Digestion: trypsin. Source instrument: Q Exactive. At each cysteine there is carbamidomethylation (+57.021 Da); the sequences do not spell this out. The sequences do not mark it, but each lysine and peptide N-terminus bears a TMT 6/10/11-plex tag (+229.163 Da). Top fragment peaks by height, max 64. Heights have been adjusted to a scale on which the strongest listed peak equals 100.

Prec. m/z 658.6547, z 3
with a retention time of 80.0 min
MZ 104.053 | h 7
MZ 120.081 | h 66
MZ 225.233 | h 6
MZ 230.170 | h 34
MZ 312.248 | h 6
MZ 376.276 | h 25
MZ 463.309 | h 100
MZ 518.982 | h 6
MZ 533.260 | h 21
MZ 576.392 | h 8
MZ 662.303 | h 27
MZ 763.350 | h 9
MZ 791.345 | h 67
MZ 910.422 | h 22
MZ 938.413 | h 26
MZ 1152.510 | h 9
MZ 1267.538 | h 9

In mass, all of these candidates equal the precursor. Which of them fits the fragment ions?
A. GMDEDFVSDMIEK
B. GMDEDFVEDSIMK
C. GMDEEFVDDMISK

Answer C: GMDEEFVDDMISK. Matches among the b and y ions: 3 for A, 5 for B and 9 for C.

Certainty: secure
Fragment matches: 104.05 [imm. M], 120.08 [imm. F], 230.17 [cleaved tag], 376.28 [y1], 463.31 [y2], 533.26 [b3], 576.39 [y3], 662.30 [b4], 763.35 [a5], 791.35 [b5], 910.42 [a6], 938.41 [b6], 1152.51 [b8], 1267.54 [b9]